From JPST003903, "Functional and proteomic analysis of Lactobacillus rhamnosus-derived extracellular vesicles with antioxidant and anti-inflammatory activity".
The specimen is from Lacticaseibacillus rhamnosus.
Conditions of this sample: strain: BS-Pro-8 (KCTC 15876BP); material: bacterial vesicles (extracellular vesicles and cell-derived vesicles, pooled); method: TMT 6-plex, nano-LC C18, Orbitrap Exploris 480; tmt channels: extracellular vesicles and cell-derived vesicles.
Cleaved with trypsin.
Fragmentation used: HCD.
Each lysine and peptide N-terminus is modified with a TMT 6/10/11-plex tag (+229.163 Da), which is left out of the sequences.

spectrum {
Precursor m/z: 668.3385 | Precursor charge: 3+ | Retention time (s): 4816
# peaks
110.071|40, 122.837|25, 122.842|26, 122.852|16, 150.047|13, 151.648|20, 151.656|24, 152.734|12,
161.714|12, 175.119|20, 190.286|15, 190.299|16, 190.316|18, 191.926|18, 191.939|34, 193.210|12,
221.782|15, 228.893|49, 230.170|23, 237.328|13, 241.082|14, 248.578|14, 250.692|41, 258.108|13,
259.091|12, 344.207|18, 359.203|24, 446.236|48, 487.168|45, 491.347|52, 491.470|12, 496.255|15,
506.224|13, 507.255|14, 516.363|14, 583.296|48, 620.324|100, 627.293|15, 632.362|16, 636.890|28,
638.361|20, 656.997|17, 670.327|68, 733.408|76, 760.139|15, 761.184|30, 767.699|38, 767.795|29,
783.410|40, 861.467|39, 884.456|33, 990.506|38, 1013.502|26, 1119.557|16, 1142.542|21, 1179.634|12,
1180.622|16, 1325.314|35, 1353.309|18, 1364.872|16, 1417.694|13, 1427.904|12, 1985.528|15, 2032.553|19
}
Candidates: {"FNELQEETLSHSPSR": "99%"}
Formula: C83[13C]4H136N23[15N]O30
Monoisotopic mass: 2001.9959 Da
Precursor mass error: -1.1 ppm
Matched intensity: 44%
Organism: Lacticaseibacillus rhamnosus
Observed mass: 2001.994 Da
Order not shown by the fragments: F1-E3, P13-S14
Matched peaks: imm H (110.07), y1 (175.12), intact tag (230.17), EE-H2O internal (241.08), QE internal (258.11), EE internal (259.09), y3 (359.20), y4 (446.24), y9^2 (507.26), y5 (583.30), b3 (620.32), y11-NH3^2 (627.29), y6 (670.33), b4 (733.41), y7 (783.41), b5 (861.47), y8 (884.46), b6 (990.51), y9 (1013.50), b7 (1119.56), y10 (1142.54)